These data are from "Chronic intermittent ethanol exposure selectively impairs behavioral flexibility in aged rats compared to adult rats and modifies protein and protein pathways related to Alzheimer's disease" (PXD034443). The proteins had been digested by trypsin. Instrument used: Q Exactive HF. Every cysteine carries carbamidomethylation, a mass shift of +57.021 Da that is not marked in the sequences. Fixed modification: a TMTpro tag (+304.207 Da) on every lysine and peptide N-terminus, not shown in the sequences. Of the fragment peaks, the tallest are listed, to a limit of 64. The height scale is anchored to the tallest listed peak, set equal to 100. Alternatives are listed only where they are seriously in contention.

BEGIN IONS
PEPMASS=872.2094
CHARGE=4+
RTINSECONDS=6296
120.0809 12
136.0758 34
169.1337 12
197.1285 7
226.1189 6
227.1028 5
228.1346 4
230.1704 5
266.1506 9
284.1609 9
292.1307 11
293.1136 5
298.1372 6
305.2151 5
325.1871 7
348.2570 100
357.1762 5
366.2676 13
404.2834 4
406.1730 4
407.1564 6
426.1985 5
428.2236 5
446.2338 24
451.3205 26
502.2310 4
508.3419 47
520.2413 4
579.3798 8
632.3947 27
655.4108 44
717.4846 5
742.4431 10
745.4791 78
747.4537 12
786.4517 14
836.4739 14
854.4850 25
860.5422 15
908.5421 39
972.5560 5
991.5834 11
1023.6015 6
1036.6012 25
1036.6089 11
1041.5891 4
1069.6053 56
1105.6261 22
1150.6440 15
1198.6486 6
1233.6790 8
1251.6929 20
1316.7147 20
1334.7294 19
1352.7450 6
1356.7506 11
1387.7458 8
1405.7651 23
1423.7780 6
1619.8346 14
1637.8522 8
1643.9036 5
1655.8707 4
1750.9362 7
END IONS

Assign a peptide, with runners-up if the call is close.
{"VDLIYQNTTAMTIYENLEPVSMFGK": 0.99}

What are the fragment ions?
y1 at 451.32; y2 at 508.34; y3 at 655.41; y4 at 786.45; y6 at 972.56; y7 at 1069.61; y8 at 1198.65; b1 at 404.28; b3 at 632.39; b4 at 745.48; b5 at 908.54; b6 at 1036.60; b7 at 1150.64; b8 at 1251.69; b9 at 1352.75; b10 at 1423.78; b12 at 1655.87; b8-H2O at 1233.68; b9-H2O at 1334.73; b10-H2O at 1405.77; b12-H2O at 1637.85; b13-H2O at 1750.94; a4 at 717.48; int. PV-CO at 169.13; int. PV at 197.13; int. EP at 227.10; int. NL at 228.13; int. PVS-H2O at 266.15; int. PVS at 284.16; int. YQ at 292.13; int. YE at 293.11; int. ENL at 357.18; int. YQN at 406.17; int. YEN at 407.16; int. IYEN at 520.24; imm. F at 120.08; imm. Y at 136.08; whole tag at 305.22

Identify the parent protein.
protein-tyrosine-phosphatase (Ptprj, A0A0G2JXZ9), residues 1323 to 1347.

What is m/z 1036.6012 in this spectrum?
m/z 1036.6012 is identified as b6, representing the first 6 residues (VDLIYQ), charge 1+.